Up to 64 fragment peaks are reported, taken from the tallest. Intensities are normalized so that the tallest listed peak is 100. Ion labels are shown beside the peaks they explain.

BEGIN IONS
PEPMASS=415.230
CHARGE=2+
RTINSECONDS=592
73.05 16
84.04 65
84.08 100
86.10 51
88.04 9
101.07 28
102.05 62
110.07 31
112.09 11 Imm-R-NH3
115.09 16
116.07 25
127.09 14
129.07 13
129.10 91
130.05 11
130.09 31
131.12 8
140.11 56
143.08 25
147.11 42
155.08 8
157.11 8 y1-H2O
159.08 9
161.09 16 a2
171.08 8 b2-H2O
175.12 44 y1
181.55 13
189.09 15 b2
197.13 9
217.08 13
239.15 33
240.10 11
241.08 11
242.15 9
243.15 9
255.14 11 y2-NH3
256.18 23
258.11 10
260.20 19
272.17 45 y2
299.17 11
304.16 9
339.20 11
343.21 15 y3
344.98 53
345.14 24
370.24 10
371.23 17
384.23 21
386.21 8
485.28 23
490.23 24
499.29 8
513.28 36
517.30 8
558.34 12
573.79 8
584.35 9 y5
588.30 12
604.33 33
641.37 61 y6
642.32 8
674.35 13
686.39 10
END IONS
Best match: STGGK[Propionyl]APR (confidence 0.90)
PTMs: propionylation on K5
Share of listed intensity explained: 17%
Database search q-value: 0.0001
Neutral mass: 828.445 Da
Residues the ladder does not order: S1-T2, G4-K5

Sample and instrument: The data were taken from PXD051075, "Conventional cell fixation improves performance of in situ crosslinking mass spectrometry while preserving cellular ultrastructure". The study covers Escherichia coli and Homo sapiens. Recorded for this sample: strain: A549; material: cells; treatment: 4% formaldehyde fixation; dose: 1 mM labeling reagent; time: 30 min labeling; medium: Ham's F-12K with 10% FBS. For digestion, trypsin was used. Spectra from Orbitrap Eclipse, fragmentation method HCD.